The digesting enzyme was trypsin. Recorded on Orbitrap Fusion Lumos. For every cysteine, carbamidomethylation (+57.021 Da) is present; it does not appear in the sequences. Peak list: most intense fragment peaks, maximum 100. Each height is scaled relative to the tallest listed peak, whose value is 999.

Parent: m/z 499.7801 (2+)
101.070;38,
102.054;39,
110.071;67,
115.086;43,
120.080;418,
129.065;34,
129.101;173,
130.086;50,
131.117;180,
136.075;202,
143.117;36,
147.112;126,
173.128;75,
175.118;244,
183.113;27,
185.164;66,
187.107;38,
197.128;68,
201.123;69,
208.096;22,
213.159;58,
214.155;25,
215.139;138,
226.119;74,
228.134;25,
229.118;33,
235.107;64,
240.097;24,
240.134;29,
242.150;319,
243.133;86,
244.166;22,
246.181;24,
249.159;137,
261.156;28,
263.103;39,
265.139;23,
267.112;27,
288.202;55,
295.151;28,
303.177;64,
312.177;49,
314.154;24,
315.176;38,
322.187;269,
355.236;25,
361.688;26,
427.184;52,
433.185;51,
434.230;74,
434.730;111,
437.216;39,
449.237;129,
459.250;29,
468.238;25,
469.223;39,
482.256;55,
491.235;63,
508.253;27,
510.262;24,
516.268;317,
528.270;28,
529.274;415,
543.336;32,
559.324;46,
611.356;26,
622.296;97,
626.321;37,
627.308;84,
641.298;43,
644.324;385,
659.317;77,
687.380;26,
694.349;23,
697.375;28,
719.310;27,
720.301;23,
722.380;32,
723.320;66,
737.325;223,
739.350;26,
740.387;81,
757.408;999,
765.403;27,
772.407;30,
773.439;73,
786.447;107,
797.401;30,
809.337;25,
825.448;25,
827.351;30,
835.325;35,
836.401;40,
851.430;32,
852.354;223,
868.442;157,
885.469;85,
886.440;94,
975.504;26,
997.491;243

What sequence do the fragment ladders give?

Taking the precursor at m/z 499.7801 with its charge of 2+, we get a neutral mass of 997.546 Da.

In the y series, reading runs from the C-terminus and begins at water plus a proton (19.018):
y1 175.118: +156.100 = R
y2 312.177: +137.059 = H
y3 459.250: +147.073 = F
y4 516.268: +57.018 = G
y5 644.324: +128.056 = Q
y6 757.408: +113.084 = L/I
y7 885.469: +128.061 = Q
Intact peptide (MH+) less the final y ion: 113.08 = L/I

Here is the b series, read from the N-terminus and starting from a proton (1.007):
b2 242.150: +241.143 = possibly L/I + Q
b3 355.236: +113.086 = L/I
b 687.380: +332.144 = a gap that this step does not resolve
Whole peptide (MH+, less water) minus the last b ion: 293.16 = possibly H + R

The peptide LQLQGFHR is the match, with a theoretical mass of 997.546 Da. Note that the steps do not separate L from I.

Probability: 99%
Peak identities: imm Q = 101.070; imm H = 110.071; imm F = 120.080; y1 = 175.118; a2 = 214.155; b2 = 242.150; y2-NH3 = 295.151; y2 = 312.177; y5-NH3 2+ = 314.154; b3 = 355.236; y7-NH3 2+ = 434.730; y3 = 459.250; y4 = 516.268; y5-NH3 = 627.308; y5 = 644.324; b6 = 687.380; y6-NH3 = 740.387; y6 = 757.408; y7-NH3 = 868.442; y7 = 885.469